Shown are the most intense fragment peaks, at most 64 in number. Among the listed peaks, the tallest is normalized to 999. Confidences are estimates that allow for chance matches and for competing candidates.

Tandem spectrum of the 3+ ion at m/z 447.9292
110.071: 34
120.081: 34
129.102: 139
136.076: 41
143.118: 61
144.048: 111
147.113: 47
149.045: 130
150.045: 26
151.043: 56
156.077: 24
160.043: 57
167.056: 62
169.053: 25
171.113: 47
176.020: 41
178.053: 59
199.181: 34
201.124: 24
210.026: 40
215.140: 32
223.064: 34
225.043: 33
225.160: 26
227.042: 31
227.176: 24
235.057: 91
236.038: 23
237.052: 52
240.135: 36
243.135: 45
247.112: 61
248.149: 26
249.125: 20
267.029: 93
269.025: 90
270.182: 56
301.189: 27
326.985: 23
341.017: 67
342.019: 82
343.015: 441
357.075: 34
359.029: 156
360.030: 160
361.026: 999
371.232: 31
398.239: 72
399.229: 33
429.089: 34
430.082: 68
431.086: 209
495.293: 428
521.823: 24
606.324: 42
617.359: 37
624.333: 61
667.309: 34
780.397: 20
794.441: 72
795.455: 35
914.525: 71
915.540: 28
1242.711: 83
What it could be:
  VAEKPSLAQSIAK (leaning, 70%)
  other (doubtful, 30%)
Observed mass: 1340.766 Da
Fragment ions: 147.113 -> y1 +K, 617.359 -> y6, 914.525 -> y9 +PSL, 521.823 -> y10^2 +K, 1242.711 -> y12 +AE, 171.113 -> b2 +VA, 129.102 -> y1-H2O, 201.124 -> y2-NH3, 143.118 -> a2

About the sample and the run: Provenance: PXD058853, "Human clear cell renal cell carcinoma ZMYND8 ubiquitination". Organism: Homo sapiens. Sample conditions: strain: HEK293T; material: cell lysate immunoprecipitate; genotype: overexpression of tagged ZMYND8, ubiquitin and SPOP. Enzyme: trypsin. Spectra were acquired on LTQ Orbitrap Elite. Fragment m/z values are singly charged equivalents where a charge could be assigned, and as recorded otherwise.